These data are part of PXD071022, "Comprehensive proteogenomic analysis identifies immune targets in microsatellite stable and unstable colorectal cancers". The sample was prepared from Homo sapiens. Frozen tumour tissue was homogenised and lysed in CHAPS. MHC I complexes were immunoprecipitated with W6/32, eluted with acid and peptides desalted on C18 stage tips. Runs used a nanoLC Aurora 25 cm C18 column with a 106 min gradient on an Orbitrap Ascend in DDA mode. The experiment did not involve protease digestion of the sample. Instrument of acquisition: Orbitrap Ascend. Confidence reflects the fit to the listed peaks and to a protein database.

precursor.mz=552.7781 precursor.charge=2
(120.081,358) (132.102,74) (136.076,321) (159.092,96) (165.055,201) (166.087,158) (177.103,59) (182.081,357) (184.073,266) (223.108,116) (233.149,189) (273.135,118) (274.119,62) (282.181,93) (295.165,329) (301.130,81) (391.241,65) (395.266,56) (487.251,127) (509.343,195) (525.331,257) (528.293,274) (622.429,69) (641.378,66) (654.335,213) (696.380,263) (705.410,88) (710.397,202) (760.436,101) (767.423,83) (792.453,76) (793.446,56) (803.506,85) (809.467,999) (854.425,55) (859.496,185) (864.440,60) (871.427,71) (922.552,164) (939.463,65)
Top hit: QHIAGFLDGF (prob. 0.90)
Modifications: none
Formula: C52H73N13O14
Theoretical neutral mass: 1103.5400 Da
Error: +1.5 ppm
Intensity explained: 16%
Bond coverage: 4 of 9
Source protein: F-box only protein 30 (FBXO30, Q8TB52)
Taxon: Homo sapiens
Stretches of unproven order: Q1-F6
Fragment assignments: immonium F 120.081, b6 654.335, y1 166.087, y2 223.108, b7 767.423, b9 939.463, b8-H2O 864.440
Looks chimeric with: NWKVPAILY (2+, m/z 552.32): y1 182.081, y2 295.165, b2 301.130, b4 528.293, b6 696.380, y7 803.506, b7 809.467, b8 922.552